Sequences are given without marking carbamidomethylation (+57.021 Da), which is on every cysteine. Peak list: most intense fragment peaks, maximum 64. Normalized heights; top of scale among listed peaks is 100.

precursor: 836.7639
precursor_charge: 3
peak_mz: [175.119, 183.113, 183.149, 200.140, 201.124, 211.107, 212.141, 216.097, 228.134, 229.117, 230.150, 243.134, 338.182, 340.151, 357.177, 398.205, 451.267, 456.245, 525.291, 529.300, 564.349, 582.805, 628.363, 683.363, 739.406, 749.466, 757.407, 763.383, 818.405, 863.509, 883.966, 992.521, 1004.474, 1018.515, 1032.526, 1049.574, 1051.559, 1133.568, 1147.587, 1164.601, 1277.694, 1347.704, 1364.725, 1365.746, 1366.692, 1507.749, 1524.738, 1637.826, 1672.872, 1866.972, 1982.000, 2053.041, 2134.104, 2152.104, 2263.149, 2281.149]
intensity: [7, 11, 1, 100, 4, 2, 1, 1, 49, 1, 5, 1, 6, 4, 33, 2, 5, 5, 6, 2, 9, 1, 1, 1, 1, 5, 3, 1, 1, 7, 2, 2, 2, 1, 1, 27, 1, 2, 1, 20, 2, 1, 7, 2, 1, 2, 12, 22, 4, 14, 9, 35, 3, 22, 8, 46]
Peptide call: NIEVADTKICSIDGENGKLIYR [0.99]
Cleavages seen: 17 of 21 | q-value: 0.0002 | Species: Nitrososphaera viennensis
What each peak is:
| m/z | ion |
|---|---|
| 175.119 | y(1) |
| 183.113 | internal SI-H2O |
| 200.140 | a(2) |
| 201.124 | internal SI |
| 211.107 | b(2)-NH3 |
| 212.141 | internal TK-H2O |
| 228.134 | b(2) |
| 229.117 | internal EV |
| 230.150 | internal TK |
| 243.134 | internal IE |
| 338.182 | y(2) |
| 340.151 | b(3)-NH3 |
| 357.177 | b(3) |
| 451.267 | y(3) |
| 456.245 | b(4) |
| 525.291 | y(9) 2+ |
| 564.349 | y(4) |
| 582.805 | y(10) 2+ |
| 749.466 | y(6) |
| 863.509 | y(7) |
| 1018.515 | y(18)-NH3 2+ |
| 1049.574 | y(9) |
| 1164.601 | y(10) |
| 1277.694 | y(11) |
| 1364.725 | y(12) |
| 1524.738 | y(13) |
| 1637.826 | y(14) |
| 1866.972 | y(16) |
| 1982.000 | y(17) |
| 2053.041 | y(18) |
| 2134.104 | y(19)-H2O |
| 2152.104 | y(19) |
| 2263.149 | y(20)-H2O |
| 2281.149 | y(20) |

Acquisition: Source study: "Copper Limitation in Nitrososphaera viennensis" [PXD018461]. The biological source of the sample is Nitrososphaera viennensis EN76. Experimental condition: strain: EN76; material: cells; treatment: copper limitation (TETA chelator); time: 13 days; extract: TRIzol protein extract. Cleavage enzyme: trypsin. Measured on Q Exactive Plus. Where isotope peaks gave a fragment's charge, it was converted to its singly charged m/z.